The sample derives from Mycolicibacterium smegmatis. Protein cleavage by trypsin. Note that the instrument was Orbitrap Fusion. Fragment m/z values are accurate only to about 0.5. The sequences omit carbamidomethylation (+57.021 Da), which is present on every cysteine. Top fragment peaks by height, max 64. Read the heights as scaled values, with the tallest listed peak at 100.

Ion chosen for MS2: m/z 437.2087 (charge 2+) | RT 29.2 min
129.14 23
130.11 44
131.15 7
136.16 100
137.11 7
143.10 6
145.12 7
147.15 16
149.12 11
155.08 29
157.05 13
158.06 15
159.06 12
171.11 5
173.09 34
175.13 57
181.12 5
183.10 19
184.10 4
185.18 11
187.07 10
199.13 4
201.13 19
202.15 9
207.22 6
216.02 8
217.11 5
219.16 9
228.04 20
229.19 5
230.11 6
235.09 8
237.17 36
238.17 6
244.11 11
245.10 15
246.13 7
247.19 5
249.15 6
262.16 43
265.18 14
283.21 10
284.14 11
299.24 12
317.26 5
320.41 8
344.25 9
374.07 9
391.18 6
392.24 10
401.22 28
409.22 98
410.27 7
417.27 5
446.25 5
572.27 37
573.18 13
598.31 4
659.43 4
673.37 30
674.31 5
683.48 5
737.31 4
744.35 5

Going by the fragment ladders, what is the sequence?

Taking the precursor at m/z 437.2087 with its charge of 2+, we get a neutral mass of 872.403 Da.

y ions, from the C-terminus, starting at water plus a proton (19.018):
y1 175.13: +156.11 = R
y2 262.16: +87.03 = S
y3 409.22: +147.06 = F
y4 572.27: +163.05 = Y
y5 673.37: +101.10 = T
y6 744.35: +70.98 = A
Gap from the last y ion to MH+: 129.06 = E

The peptide that matches is EATYFSR, with a calculated mass of 872.403 Da.

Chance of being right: 99%
Assigned peaks: 175.13 (y1 +R), 262.16 (y2 +S), 409.22 (y3 +F), 572.27 (y4 +Y), 673.37 (y5 +T), 744.35 (y6 +A), 201.13 (b2 +EA), 157.05 (y1-H2O), 158.06 (y1-NH3), 244.11 (y2-H2O), 245.10 (y2-NH3), 391.18 (y3-H2O), 392.24 (y3-NH3), 183.10 (b2-H2O), 284.14 (b3-H2O), 173.09 (a2), 136.16 (immonium Y), 410.27 (y3 13C), 573.18 (y4 13C), 674.31 (y5 13C)